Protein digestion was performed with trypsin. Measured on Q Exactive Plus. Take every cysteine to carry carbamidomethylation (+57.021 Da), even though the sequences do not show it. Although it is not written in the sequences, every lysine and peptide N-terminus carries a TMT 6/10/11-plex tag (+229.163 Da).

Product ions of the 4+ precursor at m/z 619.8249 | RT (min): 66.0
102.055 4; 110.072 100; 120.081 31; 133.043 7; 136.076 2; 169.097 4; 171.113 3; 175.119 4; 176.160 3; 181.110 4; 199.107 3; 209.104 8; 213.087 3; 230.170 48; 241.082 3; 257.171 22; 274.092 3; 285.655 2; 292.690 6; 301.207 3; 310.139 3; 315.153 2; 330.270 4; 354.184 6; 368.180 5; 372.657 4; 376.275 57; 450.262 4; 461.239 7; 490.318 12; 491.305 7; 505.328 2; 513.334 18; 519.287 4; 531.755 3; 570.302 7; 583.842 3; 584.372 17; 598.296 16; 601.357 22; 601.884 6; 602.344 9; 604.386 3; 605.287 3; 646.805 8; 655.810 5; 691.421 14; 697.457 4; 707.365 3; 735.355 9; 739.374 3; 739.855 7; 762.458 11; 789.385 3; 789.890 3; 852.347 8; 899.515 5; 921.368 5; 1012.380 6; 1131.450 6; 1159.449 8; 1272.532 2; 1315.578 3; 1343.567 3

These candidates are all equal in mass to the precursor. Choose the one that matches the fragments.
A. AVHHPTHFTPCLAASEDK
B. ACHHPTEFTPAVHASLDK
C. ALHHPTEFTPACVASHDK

ACHHPTEFTPAVHASLDK (B).

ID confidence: 99%
Fragment ions:
102.055,imm E
110.072,imm H
120.081,imm F
133.043,imm C(cam)
169.097,int. PA
171.113,int. AV
181.110,int. HA-CO
199.107,int. PT
209.104,int. HA
230.170,whole tag
301.207,b1+
368.180,b4++
376.275,y1+
450.262,y6++
461.239,b2+
491.305,y2+
531.755,b7++
570.302,a3+
583.842,y9++
598.296,b3+
604.386,y3+
605.287,b8++
646.805,b9-H2O++
655.810,b9++
691.421,y4+
707.365,a4+
735.355,b4+
739.855,b11++
762.458,y5+
789.385,b12++
789.890,b12++ 13C
899.515,y6+